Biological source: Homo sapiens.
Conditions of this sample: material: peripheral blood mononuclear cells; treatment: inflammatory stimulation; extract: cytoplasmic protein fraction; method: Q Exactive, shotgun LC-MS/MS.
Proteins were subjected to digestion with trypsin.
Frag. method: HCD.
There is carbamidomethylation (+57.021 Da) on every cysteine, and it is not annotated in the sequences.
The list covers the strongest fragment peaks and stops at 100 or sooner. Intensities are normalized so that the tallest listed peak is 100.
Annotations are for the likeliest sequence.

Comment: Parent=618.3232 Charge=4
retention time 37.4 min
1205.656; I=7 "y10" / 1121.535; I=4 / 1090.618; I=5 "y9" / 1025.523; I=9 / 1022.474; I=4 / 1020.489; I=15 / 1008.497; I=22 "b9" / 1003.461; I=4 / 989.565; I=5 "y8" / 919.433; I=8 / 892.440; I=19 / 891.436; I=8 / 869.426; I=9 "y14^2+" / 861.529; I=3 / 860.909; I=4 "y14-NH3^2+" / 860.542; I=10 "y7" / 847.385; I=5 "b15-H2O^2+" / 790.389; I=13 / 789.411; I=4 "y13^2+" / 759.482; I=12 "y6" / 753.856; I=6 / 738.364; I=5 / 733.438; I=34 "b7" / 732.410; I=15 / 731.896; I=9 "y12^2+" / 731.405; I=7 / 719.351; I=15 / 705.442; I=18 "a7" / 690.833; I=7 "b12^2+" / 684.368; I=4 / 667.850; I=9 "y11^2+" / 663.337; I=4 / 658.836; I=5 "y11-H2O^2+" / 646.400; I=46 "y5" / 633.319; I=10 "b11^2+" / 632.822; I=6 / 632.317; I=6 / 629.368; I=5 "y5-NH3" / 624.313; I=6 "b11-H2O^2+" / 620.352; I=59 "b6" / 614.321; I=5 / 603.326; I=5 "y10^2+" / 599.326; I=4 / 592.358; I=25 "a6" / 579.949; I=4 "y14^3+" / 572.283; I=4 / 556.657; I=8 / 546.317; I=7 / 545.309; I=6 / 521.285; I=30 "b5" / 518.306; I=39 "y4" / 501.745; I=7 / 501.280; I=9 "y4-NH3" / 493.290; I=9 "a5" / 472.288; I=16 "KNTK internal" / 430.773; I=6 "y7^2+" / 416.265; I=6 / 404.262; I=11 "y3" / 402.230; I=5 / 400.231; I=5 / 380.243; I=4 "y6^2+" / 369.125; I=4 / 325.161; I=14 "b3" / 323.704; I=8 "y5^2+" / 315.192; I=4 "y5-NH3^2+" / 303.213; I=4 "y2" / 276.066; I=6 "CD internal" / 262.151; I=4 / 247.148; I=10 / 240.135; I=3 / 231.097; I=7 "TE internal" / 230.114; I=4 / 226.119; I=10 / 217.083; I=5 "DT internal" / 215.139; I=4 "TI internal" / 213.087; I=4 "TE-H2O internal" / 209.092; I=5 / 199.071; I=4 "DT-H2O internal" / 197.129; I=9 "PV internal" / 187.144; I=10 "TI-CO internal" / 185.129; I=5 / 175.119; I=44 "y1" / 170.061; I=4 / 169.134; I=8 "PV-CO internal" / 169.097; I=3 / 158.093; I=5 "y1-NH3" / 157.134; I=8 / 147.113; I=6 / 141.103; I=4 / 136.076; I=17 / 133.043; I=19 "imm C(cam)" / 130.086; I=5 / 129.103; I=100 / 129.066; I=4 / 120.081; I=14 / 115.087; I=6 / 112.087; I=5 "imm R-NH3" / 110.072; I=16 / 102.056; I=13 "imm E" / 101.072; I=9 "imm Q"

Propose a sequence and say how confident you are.
(pyro)-QGRPVVICDKEDTETIKNTKR (99%)

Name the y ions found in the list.
y1, y2, y3, y4, y5, y6, y7, y8, y9, y10, y11, y12, y13 and y14.

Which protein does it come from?
Glutamine--fructose-6-phosphate aminotransferase [isomerizing] 1 (GFPT1, Q06210), residues 631 to 651.